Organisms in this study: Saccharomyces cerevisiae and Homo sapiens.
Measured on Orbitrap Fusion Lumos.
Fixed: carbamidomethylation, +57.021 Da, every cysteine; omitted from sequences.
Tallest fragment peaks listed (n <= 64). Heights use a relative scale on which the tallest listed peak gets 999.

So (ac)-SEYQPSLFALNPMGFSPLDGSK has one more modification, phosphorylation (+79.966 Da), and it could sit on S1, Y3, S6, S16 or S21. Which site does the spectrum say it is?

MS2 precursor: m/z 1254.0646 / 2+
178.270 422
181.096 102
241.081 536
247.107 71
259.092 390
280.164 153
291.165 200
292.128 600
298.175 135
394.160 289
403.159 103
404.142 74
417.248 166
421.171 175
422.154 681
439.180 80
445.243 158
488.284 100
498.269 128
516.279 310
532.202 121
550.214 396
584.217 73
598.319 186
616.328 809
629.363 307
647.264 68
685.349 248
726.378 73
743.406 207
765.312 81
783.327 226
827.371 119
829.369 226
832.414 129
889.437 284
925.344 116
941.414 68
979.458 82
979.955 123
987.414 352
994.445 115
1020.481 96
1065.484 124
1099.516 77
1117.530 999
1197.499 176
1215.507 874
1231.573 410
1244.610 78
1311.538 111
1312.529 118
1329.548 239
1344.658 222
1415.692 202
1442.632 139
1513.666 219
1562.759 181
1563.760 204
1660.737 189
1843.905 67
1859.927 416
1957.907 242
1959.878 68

The ion evidence from y3 at 291.165 and y6 at 616.328 matches a modified S16 and not a modification on S21. There is a fit between y9 at 987.414, y11 at 1215.507 and y12 at 1329.548 and S16, and none between y9 at 987.414, y11 at 1215.507 and y12 at 1329.548 and S6. Fits S16, not Y3: b3 at 422.154, b4 at 550.214 and y11 at 1215.507. The modification is placed on S16, which gives (ac)-SEYQPSLFALNPMGFS(ph)PLDGSK.

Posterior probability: 0.99
Peak labels: 1117.530 [y11-H3PO4], 1215.507 [y11], 616.328 [y6], 422.154 [b3], 292.128 [int. YQ], 241.081 [b2-H2O], 1859.927 [y18-H3PO4], 1231.573 [y12-H3PO4], 550.214 [b4], 259.092 [b2], 987.414 [y9], 516.279 [int. PSLFA], 629.363 [int. PSLFAL], 394.160 [a3], 889.437 [y9-H3PO4], 685.349 [y7-H3PO4], 1957.907 [y18], 1329.548 [y12], 783.327 [y7], 829.369 [b7-H2O], 1344.658 [y13-H3PO4], 1513.666 [y14], 1563.760 [y15-H3PO4 isotope], 1415.692 [y14-H3PO4], 291.165 [y3], 1660.737 [y15], 598.319 [y6-H2O], 1562.759 [y15-H3PO4], 1197.499 [y11-H2O], 421.171 [int. EYQ], 445.243 [int. PSLF], 280.164 [int. PSL-H2O], 1442.632 [y13], 298.175 [int. PSL], 832.414 [y8-H3PO4], 1065.484 [b9], 979.955 [y18++ isotope], 532.202 [b4-H2O], 1312.529 [y12-NH3], 994.445 [b8], 1311.538 [y12-H2O], 403.159 [int. EYQ-H2O], 1020.481 [y10-H3PO4], 979.458 [y18++], 765.312 [y7-H2O], 404.142 [b3-H2O], 647.264 [b5]